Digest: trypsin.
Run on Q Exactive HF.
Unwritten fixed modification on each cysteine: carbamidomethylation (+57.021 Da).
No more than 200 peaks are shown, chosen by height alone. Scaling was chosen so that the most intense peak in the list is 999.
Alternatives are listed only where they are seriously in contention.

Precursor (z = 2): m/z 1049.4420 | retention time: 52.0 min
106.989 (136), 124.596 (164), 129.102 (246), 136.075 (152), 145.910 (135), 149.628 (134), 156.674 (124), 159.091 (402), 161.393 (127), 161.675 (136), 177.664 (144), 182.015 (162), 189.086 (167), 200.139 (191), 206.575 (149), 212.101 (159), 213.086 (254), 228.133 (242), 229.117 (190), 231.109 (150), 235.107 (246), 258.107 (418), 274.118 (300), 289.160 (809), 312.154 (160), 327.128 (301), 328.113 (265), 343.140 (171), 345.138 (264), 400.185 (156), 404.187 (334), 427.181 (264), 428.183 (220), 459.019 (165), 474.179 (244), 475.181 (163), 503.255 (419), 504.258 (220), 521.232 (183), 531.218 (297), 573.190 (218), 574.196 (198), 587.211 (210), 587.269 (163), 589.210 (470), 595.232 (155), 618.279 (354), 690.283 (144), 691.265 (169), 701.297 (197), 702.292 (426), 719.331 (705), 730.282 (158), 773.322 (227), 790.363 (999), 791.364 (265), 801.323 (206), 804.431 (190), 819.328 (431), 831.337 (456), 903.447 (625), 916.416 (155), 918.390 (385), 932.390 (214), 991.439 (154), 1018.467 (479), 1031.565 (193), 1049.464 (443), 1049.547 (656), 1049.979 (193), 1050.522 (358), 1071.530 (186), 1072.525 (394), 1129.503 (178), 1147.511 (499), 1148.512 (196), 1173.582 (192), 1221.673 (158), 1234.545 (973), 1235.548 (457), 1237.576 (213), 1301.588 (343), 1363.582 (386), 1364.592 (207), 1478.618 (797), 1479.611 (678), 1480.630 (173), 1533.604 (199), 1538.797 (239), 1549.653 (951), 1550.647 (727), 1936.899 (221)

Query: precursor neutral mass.
A neutral mass of 2096.869 Da follows from (m/z − 1.00728) × 2.

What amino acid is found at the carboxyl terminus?
It is arginine (R).

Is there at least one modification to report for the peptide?
No, nothing to report.

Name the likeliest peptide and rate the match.
STSSWADESEDLATDVDNR, almost certain, 99%

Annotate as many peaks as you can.
790.363 y7; 1234.545 y11; 1549.653 y14; 289.160 y2; 1478.618 y13; 1550.647 y14 M+1; 719.331 y6; 1479.611 y13 M+1; 903.447 y8; 1147.511 y10; 1018.467 y9; 1235.548 y11 M+1; 702.292 y6-17; 503.255 y4; 258.107 b3-18; 159.091 W immonium; 1363.582 y12; 618.279 y5; 404.187 y3; 274.118 SW internal; 531.218 b5-18; 791.364 y7 M+1; 345.138 b4-18; 504.258 y4 M+1; 1364.592 y12 M+1; 1148.512 y10 M+1; 229.117 DL internal; 1129.503 y10-18; 189.086 b2